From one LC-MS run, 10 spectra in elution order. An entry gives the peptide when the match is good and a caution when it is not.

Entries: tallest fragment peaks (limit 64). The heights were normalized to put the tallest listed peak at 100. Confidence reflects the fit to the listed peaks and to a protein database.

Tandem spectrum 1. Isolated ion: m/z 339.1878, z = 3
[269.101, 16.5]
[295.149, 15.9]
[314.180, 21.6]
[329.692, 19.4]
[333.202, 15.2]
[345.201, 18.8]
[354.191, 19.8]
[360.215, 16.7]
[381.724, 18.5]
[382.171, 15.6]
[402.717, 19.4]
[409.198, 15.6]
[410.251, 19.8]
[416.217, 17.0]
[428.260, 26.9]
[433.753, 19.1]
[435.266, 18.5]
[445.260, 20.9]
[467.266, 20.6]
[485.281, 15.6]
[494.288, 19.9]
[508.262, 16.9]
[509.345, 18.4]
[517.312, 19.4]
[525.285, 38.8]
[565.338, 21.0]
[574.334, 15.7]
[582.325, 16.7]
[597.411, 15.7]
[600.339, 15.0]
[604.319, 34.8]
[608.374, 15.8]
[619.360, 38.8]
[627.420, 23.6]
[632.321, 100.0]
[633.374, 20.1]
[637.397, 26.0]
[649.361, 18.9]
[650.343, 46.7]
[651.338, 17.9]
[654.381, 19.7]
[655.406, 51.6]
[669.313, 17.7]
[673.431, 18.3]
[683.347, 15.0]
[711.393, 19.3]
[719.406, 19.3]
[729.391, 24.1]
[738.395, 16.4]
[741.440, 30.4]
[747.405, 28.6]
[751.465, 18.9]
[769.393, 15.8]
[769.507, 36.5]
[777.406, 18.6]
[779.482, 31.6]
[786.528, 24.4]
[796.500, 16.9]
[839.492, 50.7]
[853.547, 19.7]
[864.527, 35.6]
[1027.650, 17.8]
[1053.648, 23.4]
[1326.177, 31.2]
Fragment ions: nothing assigned
Best match: none found
Observed mass: 1014.542 Da

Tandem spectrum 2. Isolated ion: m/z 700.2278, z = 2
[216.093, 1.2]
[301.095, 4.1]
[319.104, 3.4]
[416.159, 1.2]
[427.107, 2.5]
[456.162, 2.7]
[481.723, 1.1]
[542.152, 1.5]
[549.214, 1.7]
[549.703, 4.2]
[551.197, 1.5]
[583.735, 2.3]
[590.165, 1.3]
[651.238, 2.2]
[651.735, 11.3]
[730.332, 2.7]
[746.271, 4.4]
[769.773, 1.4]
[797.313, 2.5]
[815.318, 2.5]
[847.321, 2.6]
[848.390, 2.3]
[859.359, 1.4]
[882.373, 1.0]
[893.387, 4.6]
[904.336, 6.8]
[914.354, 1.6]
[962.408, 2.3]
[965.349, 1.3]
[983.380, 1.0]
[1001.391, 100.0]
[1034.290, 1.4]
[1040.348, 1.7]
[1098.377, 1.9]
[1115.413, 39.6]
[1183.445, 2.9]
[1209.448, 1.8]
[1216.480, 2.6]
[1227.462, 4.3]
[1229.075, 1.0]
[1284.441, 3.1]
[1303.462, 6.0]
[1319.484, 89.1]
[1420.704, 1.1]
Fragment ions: nothing assigned
Best match: not identified
Observed mass: 1398.441 Da

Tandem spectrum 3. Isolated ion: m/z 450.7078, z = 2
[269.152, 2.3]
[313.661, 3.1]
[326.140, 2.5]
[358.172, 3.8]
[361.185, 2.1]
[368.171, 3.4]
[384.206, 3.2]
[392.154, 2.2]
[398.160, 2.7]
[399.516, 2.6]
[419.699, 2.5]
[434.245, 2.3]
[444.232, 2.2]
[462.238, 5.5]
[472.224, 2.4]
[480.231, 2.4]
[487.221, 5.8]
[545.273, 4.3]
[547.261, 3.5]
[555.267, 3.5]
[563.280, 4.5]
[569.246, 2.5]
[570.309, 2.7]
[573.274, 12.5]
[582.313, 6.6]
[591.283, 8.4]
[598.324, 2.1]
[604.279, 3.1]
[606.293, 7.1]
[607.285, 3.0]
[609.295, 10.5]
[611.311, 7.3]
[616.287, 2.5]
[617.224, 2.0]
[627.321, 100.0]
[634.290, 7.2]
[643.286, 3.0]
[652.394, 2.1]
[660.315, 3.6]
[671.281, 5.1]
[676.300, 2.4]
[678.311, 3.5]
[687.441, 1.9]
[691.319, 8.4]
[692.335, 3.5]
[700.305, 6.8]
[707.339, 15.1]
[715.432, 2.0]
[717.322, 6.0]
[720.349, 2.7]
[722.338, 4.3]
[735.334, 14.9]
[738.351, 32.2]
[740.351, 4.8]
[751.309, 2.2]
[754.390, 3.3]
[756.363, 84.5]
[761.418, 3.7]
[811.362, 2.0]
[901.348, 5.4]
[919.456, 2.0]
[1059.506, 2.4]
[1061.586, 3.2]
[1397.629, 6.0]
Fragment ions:
570.309,y4
627.321,y5 +G
756.363,y6 +E
487.221,b5
634.290,b6 +F
735.334,b7 +T
368.171,b7++
738.351,y6-H2O
616.287,b6-H2O
717.322,b7-H2O
606.293,a6
707.339,a7
462.238,internal GRFT
Best match: GSEGRFTF
How sure: 98%
Observed mass: 899.401 Da; Order not fixed by the main ion series: G1-S2

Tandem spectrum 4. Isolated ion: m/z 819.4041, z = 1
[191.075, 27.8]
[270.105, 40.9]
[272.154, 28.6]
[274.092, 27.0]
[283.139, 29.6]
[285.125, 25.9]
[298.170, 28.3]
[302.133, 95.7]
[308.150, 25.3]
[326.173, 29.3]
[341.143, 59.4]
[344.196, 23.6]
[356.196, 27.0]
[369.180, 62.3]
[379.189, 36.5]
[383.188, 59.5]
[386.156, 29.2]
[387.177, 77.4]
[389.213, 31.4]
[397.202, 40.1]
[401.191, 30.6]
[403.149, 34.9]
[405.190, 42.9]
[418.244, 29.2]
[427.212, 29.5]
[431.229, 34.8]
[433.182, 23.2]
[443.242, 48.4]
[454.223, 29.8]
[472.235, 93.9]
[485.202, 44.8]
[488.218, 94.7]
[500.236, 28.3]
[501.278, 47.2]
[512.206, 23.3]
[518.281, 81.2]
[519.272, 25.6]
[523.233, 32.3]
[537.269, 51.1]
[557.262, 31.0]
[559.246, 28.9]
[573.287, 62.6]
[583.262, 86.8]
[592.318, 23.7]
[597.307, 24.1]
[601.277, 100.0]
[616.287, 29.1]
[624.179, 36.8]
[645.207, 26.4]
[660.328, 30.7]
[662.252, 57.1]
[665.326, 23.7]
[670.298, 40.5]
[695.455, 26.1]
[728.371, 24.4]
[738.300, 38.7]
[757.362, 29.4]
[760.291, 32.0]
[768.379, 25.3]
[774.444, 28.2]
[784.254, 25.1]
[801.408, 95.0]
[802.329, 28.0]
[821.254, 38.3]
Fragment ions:
405.190,y4
518.281,y5 +L
302.133,b3 +AET
472.235,b5 +LG
601.277,b6 +E
387.177,y4-H2O
397.202,b4-H2O
454.223,b5-H2O
583.262,b6-H2O
670.298,b7-H2O
573.287,a6
801.408,precursor-H2O
272.154,internal TLG
Best match: AETLGESL
How sure: 55%
Other contenders: TAELGETV, 35%
Observed mass: 818.397 Da

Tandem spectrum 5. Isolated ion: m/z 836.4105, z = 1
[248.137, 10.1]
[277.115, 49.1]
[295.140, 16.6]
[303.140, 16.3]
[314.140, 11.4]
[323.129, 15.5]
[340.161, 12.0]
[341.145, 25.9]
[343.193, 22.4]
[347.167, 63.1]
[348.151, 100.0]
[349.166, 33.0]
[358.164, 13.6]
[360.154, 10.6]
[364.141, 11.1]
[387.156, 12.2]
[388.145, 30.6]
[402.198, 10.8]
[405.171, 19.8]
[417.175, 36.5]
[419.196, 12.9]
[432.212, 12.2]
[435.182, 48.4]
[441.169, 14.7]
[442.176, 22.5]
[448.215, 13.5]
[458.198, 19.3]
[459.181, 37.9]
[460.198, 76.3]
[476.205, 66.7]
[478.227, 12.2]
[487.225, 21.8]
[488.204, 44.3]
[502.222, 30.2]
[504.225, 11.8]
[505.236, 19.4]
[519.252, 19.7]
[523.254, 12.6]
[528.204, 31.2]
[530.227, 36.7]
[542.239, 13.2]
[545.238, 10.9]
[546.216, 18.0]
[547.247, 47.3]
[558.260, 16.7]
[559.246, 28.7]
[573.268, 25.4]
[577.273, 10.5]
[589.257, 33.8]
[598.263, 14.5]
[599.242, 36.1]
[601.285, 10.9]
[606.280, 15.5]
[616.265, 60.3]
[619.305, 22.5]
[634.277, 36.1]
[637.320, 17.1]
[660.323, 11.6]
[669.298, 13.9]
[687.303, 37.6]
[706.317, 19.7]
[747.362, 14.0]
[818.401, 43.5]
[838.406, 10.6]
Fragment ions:
637.320,y6
347.167,b3 +AQF
476.205,b4 +E
547.247,b5 +A
634.277,b6 +S
343.193,y4-H2O
619.305,y6-H2O
747.362,y7-H2O
458.198,b4-H2O
459.181,b4-NH3
530.227,b5-NH3
616.265,b6-H2O
687.303,b7-H2O
448.215,a4
519.252,a5
606.280,a6
818.401,precursor-H2O
348.151,internal FEA
387.156,internal QFE-H2O
405.171,internal QFE
435.182,internal FEAS
Best match: AQFEASAL
How sure: 95%
Observed mass: 835.403 Da; Order not fixed by the main ion series: A1-Q2, A7-L8

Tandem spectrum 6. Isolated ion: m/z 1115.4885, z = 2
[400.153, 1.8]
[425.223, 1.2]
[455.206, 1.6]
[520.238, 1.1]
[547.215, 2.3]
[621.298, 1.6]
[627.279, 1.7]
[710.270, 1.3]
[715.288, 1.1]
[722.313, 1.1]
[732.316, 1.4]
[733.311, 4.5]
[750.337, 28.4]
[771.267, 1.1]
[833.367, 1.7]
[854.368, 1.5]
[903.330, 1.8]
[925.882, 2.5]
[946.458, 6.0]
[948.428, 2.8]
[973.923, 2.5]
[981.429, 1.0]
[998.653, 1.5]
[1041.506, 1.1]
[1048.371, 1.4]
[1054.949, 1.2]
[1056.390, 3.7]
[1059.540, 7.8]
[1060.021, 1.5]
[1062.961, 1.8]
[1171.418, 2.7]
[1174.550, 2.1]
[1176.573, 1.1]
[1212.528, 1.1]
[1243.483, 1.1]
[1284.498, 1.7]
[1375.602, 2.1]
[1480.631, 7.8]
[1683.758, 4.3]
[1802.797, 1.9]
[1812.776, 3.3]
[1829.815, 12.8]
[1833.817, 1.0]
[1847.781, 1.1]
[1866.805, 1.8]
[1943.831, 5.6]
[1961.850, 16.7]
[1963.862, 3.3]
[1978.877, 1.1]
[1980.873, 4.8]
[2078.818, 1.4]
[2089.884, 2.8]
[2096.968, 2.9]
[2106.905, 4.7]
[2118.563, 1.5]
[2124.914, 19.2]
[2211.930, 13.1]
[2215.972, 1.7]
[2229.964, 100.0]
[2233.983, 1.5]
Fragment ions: nothing assigned
Best match: unknown
Observed mass: 2228.962 Da

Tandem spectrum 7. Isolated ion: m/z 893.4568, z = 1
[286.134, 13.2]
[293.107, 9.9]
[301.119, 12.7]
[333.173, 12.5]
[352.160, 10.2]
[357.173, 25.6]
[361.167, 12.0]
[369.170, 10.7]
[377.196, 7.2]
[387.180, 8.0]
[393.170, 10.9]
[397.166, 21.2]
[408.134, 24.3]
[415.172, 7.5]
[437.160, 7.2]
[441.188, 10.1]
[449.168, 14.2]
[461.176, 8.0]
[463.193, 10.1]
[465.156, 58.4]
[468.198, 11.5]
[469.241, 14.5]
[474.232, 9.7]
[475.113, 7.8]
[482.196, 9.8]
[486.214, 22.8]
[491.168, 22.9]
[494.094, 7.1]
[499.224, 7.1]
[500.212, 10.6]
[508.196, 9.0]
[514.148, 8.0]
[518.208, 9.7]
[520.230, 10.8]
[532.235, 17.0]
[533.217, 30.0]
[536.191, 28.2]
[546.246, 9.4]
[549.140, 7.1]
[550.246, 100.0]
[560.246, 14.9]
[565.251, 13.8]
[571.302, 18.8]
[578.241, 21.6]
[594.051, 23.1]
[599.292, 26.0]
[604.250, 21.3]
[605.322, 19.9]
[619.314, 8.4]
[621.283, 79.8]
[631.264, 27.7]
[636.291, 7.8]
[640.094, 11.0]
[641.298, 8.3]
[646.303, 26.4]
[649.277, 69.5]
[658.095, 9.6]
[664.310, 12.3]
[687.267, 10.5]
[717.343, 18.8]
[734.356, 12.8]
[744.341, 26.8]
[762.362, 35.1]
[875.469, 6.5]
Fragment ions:
293.107,b2 +YE
408.134,b3 +D
465.156,b4 +G
578.241,b5 +I
649.277,b6 +A
762.362,b7 +L
631.264,b6-H2O
744.341,b7-H2O
437.160,a4
550.246,a5
621.283,a6
734.356,a7
286.134,internal DGI
357.173,internal DGIA
415.172,internal EDGI
Best match: YEDGIALL
How sure: 85%
Other contenders: YEDQIIL, 5%
Observed mass: 892.450 Da; Order not fixed by the main ion series: Y1-E2

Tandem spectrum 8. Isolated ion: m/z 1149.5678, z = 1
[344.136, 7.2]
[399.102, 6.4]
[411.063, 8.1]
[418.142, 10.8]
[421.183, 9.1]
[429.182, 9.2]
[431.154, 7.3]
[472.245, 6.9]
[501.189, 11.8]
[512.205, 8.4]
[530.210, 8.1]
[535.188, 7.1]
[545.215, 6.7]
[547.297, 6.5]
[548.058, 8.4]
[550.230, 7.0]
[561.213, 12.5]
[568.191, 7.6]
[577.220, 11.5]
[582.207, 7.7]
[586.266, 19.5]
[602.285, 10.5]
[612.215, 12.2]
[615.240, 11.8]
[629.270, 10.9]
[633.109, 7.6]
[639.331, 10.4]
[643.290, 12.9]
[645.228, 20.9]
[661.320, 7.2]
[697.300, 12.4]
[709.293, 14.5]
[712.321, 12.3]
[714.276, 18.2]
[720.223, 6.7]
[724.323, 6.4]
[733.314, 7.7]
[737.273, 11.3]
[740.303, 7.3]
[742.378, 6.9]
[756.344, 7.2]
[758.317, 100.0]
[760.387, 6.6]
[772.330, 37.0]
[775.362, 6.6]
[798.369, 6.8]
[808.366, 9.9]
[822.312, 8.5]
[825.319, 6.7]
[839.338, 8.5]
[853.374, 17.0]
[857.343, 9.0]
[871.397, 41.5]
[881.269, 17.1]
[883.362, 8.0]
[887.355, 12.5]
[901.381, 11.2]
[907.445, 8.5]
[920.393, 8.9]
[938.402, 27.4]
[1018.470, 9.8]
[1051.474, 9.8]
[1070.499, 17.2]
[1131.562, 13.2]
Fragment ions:
808.366,y7
907.445,y8 +V
586.266,b5
643.290,b6 +G
758.317,b7 +D
871.397,b8 +I
1018.470,b9 +F
661.320,y6-H2O
740.303,b7-H2O
1131.562,precursor-H2O
Best match: LEVEDGDIFL
How sure: 98%
Observed mass: 1148.561 Da; Order not fixed by the main ion series: L1-E2, E4-D5

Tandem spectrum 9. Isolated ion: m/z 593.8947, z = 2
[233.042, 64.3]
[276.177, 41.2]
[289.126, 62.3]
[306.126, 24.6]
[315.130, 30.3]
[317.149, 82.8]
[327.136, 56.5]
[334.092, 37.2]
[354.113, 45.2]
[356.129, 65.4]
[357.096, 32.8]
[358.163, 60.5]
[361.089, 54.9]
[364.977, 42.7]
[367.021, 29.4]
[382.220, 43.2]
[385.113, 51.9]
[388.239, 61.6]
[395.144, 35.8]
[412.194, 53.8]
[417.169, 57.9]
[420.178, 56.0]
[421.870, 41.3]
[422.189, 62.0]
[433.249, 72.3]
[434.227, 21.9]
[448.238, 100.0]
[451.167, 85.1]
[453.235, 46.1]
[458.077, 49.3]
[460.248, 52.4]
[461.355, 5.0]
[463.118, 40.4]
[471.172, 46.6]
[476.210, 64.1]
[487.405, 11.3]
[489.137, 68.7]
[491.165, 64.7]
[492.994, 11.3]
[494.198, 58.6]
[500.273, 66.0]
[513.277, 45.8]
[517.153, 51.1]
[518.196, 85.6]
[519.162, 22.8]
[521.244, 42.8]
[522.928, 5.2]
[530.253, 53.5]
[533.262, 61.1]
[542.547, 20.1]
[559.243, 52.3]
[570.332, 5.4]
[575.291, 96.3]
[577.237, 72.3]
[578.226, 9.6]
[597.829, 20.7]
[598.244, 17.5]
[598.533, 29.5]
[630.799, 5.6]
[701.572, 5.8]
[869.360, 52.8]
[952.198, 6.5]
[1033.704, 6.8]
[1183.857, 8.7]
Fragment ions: nothing assigned
Best match: none found
Observed mass: 1185.775 Da

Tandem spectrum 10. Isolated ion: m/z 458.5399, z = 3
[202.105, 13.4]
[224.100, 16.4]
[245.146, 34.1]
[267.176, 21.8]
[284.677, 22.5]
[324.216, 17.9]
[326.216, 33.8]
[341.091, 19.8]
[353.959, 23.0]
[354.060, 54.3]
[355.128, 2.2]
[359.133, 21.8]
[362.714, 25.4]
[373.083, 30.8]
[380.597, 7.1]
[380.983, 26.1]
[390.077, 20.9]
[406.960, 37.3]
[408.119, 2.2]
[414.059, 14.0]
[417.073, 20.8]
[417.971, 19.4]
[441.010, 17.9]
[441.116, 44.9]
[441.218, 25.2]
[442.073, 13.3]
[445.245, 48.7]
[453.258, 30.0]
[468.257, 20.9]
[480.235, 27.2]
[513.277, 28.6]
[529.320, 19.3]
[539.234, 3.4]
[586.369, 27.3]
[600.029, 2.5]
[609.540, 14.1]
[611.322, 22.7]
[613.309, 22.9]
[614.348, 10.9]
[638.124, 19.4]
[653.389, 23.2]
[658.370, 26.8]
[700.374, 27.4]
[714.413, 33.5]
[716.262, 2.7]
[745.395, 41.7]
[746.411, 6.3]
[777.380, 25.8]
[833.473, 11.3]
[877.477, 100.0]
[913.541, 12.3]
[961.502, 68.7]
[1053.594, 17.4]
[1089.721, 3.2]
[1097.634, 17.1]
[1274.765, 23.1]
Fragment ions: nothing assigned
Best match: not identified
Observed mass: 1372.598 Da

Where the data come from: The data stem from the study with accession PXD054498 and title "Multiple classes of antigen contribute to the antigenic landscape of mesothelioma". The sample was obtained from Homo sapiens. Sample conditions: material: pleural effusion cells; clinical group: epithelioid malignant pleural mesothelioma; extract: HLA class I peptides (W6/32 immunoprecipitation). No digest: the peptides were measured without adding a protease. Measured on Bruker Daltonics timsTOF series.